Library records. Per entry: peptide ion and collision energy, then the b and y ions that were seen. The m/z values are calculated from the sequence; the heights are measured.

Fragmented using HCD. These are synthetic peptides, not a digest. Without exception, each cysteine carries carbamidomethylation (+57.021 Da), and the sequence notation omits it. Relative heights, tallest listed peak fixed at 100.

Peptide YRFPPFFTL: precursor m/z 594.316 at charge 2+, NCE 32
-----
132.102 15.0 y1
233.150 64.0 y2
282.650 11.0 b4^2+
320.172 15.0 b2
331.176 11.0 b5^2+
380.218 2.0 y3
404.711 13.0 b6^2+
467.240 25.0 b3
478.245 8.0 b7^2+
528.769 6.0 b8^2+
564.293 6.0 b4
624.339 2.0 y5
661.346 2.0 b5
721.392 5.0 y6
808.414 100.0 b6
955.482 62.0 b7
1056.530 8.0 b8
-----

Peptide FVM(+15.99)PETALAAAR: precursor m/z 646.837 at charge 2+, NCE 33
-----
175.119 15.0 y1
246.156 2.0 y2
247.144 31.0 b2
317.193 4.0 y3
388.230 8.0 y4
394.180 17.0 b3
450.251 7.0 y9^2+
501.314 8.0 y5
523.769 10.0 y10^2+
572.352 8.0 y6
673.399 16.0 y7
802.442 8.0 y8
899.495 100.0 y9
1046.530 7.0 y10
1047.518 3.0 b10
-----

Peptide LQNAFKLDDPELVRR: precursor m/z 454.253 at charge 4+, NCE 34
-----
175.119 7.0 y1
242.150 4.0 b2
272.190 6.0 y4^2+
385.238 100.0 y6^2+
414.238 2.0 y10^3+
442.751 8.0 y7^2+
463.261 1.0 y11^3+
486.940 1.0 y12^3+
500.265 6.0 y8^2+
524.955 1.0 y13^3+
543.373 1.0 y4
556.807 11.0 y9^2+
620.854 6.0 y10^2+
694.388 4.0 y11^2+
729.907 2.0 y12^2+
769.468 3.0 y6
-----

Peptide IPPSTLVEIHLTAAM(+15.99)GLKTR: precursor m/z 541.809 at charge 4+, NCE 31
-----
175.119 17.2 y1
211.144 58.6 b2
276.167 4.6 y2
361.205 4.6 y6^2+
396.723 9.2 y7^2+
404.262 17.2 y3
405.561 20.7 y11^3+
432.242 4.6 y8^2+
443.255 31.0 y12^3+
482.766 35.6 y9^2+
486.270 2.3 y13^3+
496.277 12.6 b5
519.292 10.3 y14^3+
539.308 56.3 y10^2+
544.311 11.5 b10^2+
574.367 18.4 y5
590.670 4.6 y16^3+
607.837 47.1 y11^2+
619.680 11.5 y17^3+
630.357 4.6 b18^3+
652.031 100.0 y18^3+
664.379 16.1 y12^2+
684.382 28.7 y19^3+
721.403 10.3 y6
722.414 4.6 b14^2+
728.901 34.5 y13^2+
778.435 47.1 y14^2+
834.977 19.5 y15^2+
837.472 18.4 b8
863.477 13.8 y8
885.501 28.7 y16^2+
929.017 37.9 y17^2+
964.524 33.3 y9
1077.609 8.0 y10
1214.667 9.2 y11
-----

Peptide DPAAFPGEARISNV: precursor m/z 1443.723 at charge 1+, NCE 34
-----
213.087 6.0 b2
284.124 31.0 b3
355.161 48.0 b4
502.230 25.0 b5
588.346 8.0 y5
659.383 100.0 y6
785.346 3.0 b8
942.500 21.0 y9
1012.485 5.0 b10
1089.569 4.0 y10
1231.643 8.0 y12
1328.696 97.0 y13
-----

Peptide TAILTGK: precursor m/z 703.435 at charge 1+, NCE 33
-----
147.113 15.0 y1
173.092 35.0 b2
204.134 30.0 y2
286.176 90.0 b3
305.182 100.0 y3
399.260 19.0 b4
418.266 65.0 y4
500.308 11.0 b5
531.350 26.0 y5
557.329 3.0 b6
602.387 4.0 y6
-----

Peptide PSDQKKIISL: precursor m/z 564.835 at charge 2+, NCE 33
-----
132.102 36.0 y1
185.092 24.0 b2
219.134 100.0 y2
300.119 30.0 b3
332.218 9.0 y3
342.687 10.0 b6^2+
399.229 39.0 b7^2+
415.279 6.0 y7^2+
428.178 27.0 b4
455.771 90.0 b8^2+
472.792 11.0 y8^2+
499.287 38.0 b9^2+
516.308 36.0 y9^2+
573.397 17.0 y5
684.367 32.0 b6
701.492 14.0 y6
797.452 52.0 b7
829.551 9.0 y7
910.536 44.0 b8
944.578 15.0 y8
997.568 6.0 b9
1031.609 22.0 y9
-----

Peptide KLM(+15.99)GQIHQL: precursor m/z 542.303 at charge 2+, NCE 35
-----
132.102 9.2 y1
242.186 15.4 b2
260.160 41.5 y2
397.219 84.6 y3
412.726 100.0 b7^2+
476.755 84.6 b8^2+
478.255 6.2 y8^2+
510.303 73.9 y4
574.302 21.5 b5
638.362 3.1 y5
687.386 92.3 b6
695.383 32.3 y6
824.445 98.5 b7
842.419 49.2 y7
955.503 30.8 y8
-----

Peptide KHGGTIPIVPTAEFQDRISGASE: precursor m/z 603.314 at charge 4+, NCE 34
-----
148.060 100.0 y1
235.092 76.0 y2
266.161 6.0 b2
297.672 3.0 b6^2+
306.130 2.0 y3
346.198 60.0 b7^2+
363.151 3.0 y4
402.740 22.0 b8^2+
450.183 3.0 y5
452.274 17.0 b9^2+
481.252 5.0 b5
551.324 1.0 b11^2+
586.843 1.0 b12^2+
594.336 31.0 b6
691.389 4.0 b7
719.368 6.0 y7
754.355 18.0 y14^2+
803.889 2.0 y15^2+
804.473 49.0 b8
834.395 8.0 y8
903.541 34.0 b9
962.454 10.0 y9
1053.061 3.0 b20^2+
1088.579 1.0 b21^2+
1109.522 6.0 y10
1238.565 3.0 y11
1309.602 4.0 y12
-----

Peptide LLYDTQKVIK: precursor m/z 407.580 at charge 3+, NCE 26
-----
147.113 14.0 y1
227.175 11.0 b2
260.197 7.0 y2
358.737 11.0 y6^2+
359.265 2.0 y3
416.250 13.0 y7^2+
487.360 5.0 y4
497.782 100.0 y8^2+
554.324 45.0 y9^2+
615.419 5.0 y5
716.466 21.0 y6
831.493 31.0 y7
961.535 3.0 b8
994.557 6.0 y8
-----

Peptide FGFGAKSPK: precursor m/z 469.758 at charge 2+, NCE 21
-----
147.113 9.0 y1
205.097 32.0 b2
244.166 21.0 y2
294.179 2.0 y6^2+
331.198 19.0 y3
352.166 11.0 b3
367.713 100.0 y7^2+
396.224 74.0 y8^2+
409.187 7.0 b4
459.293 13.0 y4
480.224 8.0 b5
530.330 12.0 y5
587.351 76.0 y6
608.319 10.0 b6
695.351 19.0 b7
734.420 39.0 y7
791.441 37.0 y8
-----

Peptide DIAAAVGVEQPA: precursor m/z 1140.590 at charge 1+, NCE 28
-----
187.108 17.0 y2
229.118 5.0 b2
300.155 11.0 b3
315.166 8.0 y3
371.193 40.0 b4
442.230 100.0 b5
541.298 68.0 b6
598.320 95.0 b7
697.388 49.0 b8
699.367 8.0 y7
826.430 31.0 b9
954.489 9.0 b10
1051.542 4.0 b11
-----